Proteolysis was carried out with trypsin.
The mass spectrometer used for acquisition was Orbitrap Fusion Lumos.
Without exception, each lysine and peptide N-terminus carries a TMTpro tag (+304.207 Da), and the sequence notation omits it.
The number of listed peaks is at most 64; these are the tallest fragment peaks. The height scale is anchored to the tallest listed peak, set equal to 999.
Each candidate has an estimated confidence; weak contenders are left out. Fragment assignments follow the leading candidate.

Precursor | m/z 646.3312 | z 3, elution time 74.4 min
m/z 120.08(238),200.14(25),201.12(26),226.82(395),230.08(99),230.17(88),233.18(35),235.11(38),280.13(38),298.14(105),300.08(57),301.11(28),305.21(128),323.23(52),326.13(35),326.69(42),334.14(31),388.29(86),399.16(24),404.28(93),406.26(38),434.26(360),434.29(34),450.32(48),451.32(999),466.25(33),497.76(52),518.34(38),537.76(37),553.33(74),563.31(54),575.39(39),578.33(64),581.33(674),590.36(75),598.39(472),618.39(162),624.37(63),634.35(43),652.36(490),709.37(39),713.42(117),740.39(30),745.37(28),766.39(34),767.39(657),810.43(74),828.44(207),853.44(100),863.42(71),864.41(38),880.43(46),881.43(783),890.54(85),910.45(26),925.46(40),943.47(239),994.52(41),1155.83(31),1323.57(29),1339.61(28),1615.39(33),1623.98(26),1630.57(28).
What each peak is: 120.08 imm. F, 230.08 int(DN), 301.11 int(ADN), 305.21 tag ion, 334.14 int(FAD), 406.26 a1, 434.26 b1, 434.29 y1-NH3, 451.32 y1, 553.33 a2, 563.31 b2-H2O, 581.33 b2, 598.39 y2, 624.37 a3, 634.35 b3-H2O, 652.36 b3, 713.42 y3, 767.39 b4, 810.43 y4-H2O, 828.44 y4, 853.44 a5, 863.42 b5-H2O, 864.41 b5-NH3, 881.43 b5, 925.46 y5-H2O, 943.47 y5, 994.52 b6, 1339.61 b9
Ranked matches:
1. EFADNLDS[Formyl]DFK (confidence 90%)
Molecular formula: C74[13C]14H131N15[15N]4O29
Error: +0.3 ppm
Matched intensity: 75%
Bonds covered: 10 of 10
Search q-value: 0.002
Stretches of unproven order: none